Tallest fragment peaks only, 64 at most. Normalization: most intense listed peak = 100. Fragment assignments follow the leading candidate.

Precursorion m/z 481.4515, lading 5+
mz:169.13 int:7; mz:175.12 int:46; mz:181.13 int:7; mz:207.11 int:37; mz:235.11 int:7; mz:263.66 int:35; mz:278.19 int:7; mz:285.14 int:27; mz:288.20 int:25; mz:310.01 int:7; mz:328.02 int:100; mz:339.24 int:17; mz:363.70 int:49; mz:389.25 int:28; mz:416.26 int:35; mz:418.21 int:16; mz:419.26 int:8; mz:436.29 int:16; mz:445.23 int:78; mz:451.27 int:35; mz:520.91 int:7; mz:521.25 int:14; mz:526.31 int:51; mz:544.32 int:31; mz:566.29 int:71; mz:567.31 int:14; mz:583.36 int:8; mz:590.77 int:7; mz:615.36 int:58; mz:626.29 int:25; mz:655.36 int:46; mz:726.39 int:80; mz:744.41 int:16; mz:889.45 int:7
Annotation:
  175.12 y1 +R
  288.20 y2 +L
  389.25 y3 +T
  526.31 y4 +H
  263.66 y4^2
  655.36 y5 +E
  726.39 y6 +A
  363.70 y6^2
  889.45 y7 +Y
  445.23 y7^2
  520.91 y14^3
  339.24 b3 +KLP
  436.29 b4 +P
  583.36 b5 +F
  419.26 b4-NH3
  207.11 internal YA-CO
  235.11 internal YA
  285.14 internal FH
Best hit: KLPPFLFHYADGGAYAEHTLR
Probability correct: 99%
Runners-up: none close
Mods: none
Elemental formula: C114H163N29O29
Calculated mass: 2402.2172 Da
Error: +1.6 ppm
Bond coverage: 11 of 20
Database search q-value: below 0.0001
From protein: L-lactate dehydrogenase (lldD, Q88DT3)
Residues: 16-36
Neutral mass: 2402.221 Da

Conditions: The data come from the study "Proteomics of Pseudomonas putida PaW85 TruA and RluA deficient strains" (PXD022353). Organism(s): Pseudomonas putida KT2440. Sample conditions: strain: PaW85 (KT2440 isogenic); material: whole cells; genotype: rluA deletion; medium: M9 glucose + casamino acids; time: mid-log phase. Digested with trypsin. The instrument in this experiment was LTQ Orbitrap XL.